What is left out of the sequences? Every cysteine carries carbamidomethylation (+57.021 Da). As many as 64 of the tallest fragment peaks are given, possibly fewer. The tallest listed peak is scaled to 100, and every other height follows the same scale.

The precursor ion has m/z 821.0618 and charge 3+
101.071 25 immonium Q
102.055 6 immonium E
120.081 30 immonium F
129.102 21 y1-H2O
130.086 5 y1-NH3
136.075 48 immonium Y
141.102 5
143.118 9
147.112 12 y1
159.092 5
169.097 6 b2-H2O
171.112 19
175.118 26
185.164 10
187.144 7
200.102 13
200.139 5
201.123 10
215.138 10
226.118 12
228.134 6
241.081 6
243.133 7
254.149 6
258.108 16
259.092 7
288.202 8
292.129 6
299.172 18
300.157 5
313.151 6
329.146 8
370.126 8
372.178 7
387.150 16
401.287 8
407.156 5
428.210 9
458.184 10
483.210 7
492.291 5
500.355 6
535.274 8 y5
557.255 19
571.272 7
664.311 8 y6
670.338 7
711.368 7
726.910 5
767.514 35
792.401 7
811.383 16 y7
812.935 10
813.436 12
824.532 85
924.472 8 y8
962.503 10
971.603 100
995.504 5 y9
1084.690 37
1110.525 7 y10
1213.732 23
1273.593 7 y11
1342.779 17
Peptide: VSPQSVLADYQYDALFESATEK
Estimated confidence: 90%
Close rivals: n/a
Modified residues: none; Molecular formula: C110H165N25O39; Calculated mass: 2460.1697 Da; Intensity explained: 23%; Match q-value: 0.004; Observed mass: 2460.164 Da; Order not shown by the fragments: V1-Q11, S18-E21

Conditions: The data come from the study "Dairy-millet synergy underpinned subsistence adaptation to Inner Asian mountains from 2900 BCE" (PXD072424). Conditions of this sample: organism: Homo sapiens; material: dental calculus; extract: EDTA demineralization, FASP tryptic digest. The proteins underwent trypsin digestion. Instrument | Q Exactive HF.